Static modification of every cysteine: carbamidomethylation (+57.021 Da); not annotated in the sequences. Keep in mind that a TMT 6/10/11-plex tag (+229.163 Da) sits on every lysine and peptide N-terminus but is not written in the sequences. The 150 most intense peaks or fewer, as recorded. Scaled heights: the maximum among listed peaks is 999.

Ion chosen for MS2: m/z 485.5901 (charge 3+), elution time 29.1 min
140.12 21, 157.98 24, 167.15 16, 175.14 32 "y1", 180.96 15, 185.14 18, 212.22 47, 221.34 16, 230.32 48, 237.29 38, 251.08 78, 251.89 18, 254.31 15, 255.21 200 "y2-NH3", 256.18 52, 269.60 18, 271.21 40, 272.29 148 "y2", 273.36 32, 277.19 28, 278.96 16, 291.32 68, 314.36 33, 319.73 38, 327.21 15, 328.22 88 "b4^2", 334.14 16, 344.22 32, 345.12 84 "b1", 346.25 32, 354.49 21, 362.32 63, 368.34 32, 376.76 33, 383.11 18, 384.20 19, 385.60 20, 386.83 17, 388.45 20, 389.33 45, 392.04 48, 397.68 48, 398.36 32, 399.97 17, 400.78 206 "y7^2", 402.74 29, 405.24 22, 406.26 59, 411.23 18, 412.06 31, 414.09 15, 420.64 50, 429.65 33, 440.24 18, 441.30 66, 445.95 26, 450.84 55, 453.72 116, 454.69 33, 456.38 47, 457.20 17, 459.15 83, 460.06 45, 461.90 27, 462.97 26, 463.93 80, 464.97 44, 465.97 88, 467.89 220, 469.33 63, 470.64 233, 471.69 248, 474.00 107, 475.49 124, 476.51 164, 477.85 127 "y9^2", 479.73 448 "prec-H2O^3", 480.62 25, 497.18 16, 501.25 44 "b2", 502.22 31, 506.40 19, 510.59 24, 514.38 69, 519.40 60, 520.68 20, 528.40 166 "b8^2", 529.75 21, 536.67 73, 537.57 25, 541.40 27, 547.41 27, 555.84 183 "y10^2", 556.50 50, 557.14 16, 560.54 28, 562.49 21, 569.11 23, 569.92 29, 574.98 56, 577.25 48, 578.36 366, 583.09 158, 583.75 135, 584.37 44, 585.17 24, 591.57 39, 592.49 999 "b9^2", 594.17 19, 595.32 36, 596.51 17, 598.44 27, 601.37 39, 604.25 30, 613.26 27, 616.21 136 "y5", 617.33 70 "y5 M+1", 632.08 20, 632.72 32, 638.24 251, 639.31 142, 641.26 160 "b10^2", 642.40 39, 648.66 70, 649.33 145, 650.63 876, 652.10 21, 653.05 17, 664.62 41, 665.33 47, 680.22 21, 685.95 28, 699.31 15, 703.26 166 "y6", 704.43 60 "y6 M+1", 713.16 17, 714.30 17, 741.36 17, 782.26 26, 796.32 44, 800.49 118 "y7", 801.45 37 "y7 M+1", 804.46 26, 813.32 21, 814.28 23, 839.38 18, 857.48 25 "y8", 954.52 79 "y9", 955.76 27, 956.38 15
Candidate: DRPGPSESQPR - very strong
Chemical formula: C57[13C]4H100N19[15N]O21 | Monoisotopic mass: 1453.7476 Da | Precursor mass error: +0.6 ppm | Explained intensity: 34% | Backbone bonds with an ion: 9 of 10 | Source protein: 3'-5' exonuclease domain-containing protein (PAPYR_2681, A0ABQ8UNW7) | Location: 567-577 | Taxon: Paratrimastix pyriformis | Measured neutral mass: 1453.748 Da | Stretches of unproven order: E7-S8

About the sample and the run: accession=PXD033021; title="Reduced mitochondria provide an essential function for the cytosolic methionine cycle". Sampled organism(s): Paratrimastix pyriformis. The sample: material: cells; tmt channels: differential centrifugation subcellular fractions (LOPIT). The proteins underwent trypsin digestion. Data were collected with CID fragmentation on Orbitrap Fusion. Fragment masses are of low resolution, good to about 0.5 m/z.